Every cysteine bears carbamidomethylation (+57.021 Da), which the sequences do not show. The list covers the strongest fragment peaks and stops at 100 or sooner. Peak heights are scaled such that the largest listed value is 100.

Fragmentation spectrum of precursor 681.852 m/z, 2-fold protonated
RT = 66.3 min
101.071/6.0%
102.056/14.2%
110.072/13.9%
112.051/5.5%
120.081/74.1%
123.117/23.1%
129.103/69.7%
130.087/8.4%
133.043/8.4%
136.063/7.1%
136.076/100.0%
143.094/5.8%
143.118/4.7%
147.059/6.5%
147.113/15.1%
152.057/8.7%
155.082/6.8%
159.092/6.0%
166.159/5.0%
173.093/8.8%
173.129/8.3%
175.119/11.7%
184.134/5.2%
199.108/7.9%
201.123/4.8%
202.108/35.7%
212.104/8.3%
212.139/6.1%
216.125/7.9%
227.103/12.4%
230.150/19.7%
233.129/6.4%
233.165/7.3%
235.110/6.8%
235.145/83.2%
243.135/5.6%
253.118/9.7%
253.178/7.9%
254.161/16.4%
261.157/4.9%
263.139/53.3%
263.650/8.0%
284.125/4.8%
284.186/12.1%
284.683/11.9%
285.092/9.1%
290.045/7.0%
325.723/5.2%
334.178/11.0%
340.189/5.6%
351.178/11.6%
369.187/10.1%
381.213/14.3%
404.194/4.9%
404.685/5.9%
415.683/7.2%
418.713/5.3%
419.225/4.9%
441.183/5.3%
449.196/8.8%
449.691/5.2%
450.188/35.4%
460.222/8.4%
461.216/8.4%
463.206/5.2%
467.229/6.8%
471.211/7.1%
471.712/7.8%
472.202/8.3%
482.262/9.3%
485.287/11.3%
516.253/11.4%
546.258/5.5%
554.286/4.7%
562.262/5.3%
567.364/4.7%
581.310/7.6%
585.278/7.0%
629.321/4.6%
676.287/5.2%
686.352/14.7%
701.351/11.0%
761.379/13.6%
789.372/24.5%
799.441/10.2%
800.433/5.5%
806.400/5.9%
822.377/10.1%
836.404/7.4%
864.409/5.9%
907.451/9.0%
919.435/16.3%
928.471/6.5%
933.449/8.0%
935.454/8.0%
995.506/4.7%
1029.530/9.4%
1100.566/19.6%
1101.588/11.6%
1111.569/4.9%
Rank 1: VYATEIGFTKFS
Match probability: 99%
PTMs: none
Chemical formula: C65H95N13O19
Matched intensity: 36%
Backbone bonds with an ion: 9 of 11
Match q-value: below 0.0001
Protein match: Similar to ribosomal protein S29 (Esi_0134_0071, D7FJK2)
Neutral mass: 1361.689 Da
Residues whose order the peaks leave open: V1-Y2, F11-S12
Fragment matches: E immonium = 102.056, F immonium = 120.081, Y immonium = 136.076, y2-H2O = 235.110, a2 = 235.145, y2 = 253.118, b2 = 263.139, b3 = 334.178, y3 = 381.213, y4 = 482.262, b5-H2O = 546.258, y5 = 629.321, y6 = 686.352, y7 = 799.441, y8 = 928.471, y9 = 1029.530, y10 = 1100.566

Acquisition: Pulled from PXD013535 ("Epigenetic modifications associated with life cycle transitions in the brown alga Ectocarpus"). Taxonomy: Ectocarpus siliculosus. Experimental condition: strain: Ec32; material: histones from isolated nuclei; extract: acid-extracted histones, SDS-PAGE gel band, protease digest. Proteolytic enzyme: trypsin. Which instrument and fragmentation? Q Exactive HF-X and HCD.